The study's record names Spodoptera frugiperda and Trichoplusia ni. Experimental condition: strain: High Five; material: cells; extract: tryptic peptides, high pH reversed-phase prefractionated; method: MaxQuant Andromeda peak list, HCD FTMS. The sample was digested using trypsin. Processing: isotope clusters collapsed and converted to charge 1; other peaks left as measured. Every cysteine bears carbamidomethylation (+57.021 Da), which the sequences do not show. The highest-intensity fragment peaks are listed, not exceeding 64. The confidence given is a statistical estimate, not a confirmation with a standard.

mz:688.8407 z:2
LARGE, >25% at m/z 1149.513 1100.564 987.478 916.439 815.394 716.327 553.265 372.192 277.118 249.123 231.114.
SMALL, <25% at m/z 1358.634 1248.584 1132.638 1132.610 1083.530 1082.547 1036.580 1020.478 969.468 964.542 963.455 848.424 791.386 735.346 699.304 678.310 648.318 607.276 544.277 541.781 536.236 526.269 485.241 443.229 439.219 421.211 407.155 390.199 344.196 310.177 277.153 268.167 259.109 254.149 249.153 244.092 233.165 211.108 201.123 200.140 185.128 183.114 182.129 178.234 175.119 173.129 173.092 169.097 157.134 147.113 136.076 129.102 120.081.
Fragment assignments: {"147.113": "y1 +K", "310.177": "y2 +Y", "439.219": "y3 +E", "553.265": "y4 +N", "716.327": "y5 +Y", "815.394": "y6 +V", "916.439": "y7 +T", "987.478": "y8 +A", "1100.564": "y9 +L", "277.118": "b2 +EF", "390.199": "b3 +L", "129.102": "y1-H2O", "421.211": "y3-H2O", "536.236": "y4-NH3", "699.304": "y5-NH3", "969.468": "y8-H2O", "485.241": "y8-H2O^2+", "1082.547": "y9-H2O", "1083.530": "y9-NH3", "541.781": "y9-H2O^2+", "259.109": "b2-H2O", "372.192": "b3-H2O", "443.229": "b4-H2O", "544.277": "b5-H2O", "249.123": "a2", "157.134": "internal LA-CO", "173.092": "internal AT", "173.129": "internal TV-CO", "183.114": "internal TV-H2O", "185.128": "internal LA", "201.123": "internal TV", "244.092": "internal NE", "407.155": "internal YNE", "120.081": "Imm-F", "136.076": "Imm-Y"}
Peptide: EFLATVYNEYK
Assignment confidence: almost certain, 99%
Modifications: none | Calculated mass: 1375.6660 Da | Bond coverage: 9 of 10 | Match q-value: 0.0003 | Protein match: Uncharacterized protein LOC113503664 (LOC113503664, A0A7E5WL72) | Residues: 1167-1177 | Taxon: Trichoplusia ni | Observed mass: 1375.667 Da | Order not fixed by the main ion series: E1-F2